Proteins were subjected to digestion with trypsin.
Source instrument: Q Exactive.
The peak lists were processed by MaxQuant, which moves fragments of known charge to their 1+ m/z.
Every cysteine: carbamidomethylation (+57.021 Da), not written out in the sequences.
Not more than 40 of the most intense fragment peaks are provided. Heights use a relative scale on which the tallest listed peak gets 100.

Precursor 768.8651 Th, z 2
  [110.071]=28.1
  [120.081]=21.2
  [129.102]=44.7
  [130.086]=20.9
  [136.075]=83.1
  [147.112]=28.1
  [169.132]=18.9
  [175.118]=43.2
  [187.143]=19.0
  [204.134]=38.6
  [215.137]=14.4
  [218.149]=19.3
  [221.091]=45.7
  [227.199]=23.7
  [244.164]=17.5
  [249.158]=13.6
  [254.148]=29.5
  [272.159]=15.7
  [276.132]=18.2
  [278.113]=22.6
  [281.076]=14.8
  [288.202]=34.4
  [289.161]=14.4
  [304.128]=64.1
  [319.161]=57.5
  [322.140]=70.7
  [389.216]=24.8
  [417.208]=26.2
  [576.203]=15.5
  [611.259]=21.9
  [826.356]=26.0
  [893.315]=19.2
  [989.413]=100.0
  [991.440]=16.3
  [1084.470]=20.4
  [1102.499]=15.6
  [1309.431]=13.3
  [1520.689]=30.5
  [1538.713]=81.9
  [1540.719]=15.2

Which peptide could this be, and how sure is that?
YGTLIYTNYEN(deam)GK
Conf.: near certain, 99%

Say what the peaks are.
mz,ion
147.112,y1+ +K
204.134,y2+ +G
319.161,y3+ +N(deam)
611.259,y5+ +YE
826.356,y7+ +TN
989.413,y8+ +Y
1102.499,y9+ +I
221.091,b2+ +YG
322.140,b3+ +T
129.102,y1-H2O+
130.086,y1-NH3+
304.128,b3-H2O+
417.208,b4-H2O+
187.143,int TL-CO
215.137,int TL
254.148,int GTL-H2O
272.159,int GTL
278.113,int NY
136.075,imm Y

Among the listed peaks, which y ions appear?
y1, y2, y3, y5, y7, y8 and y9.

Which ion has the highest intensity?
The ion y8+ accounts for m/z 989.413: the last 8 residues (YTNYENGK), charge 1+.

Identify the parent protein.
Glutathione S-transferase P (Gstp1, P04906), residues 104 to 116.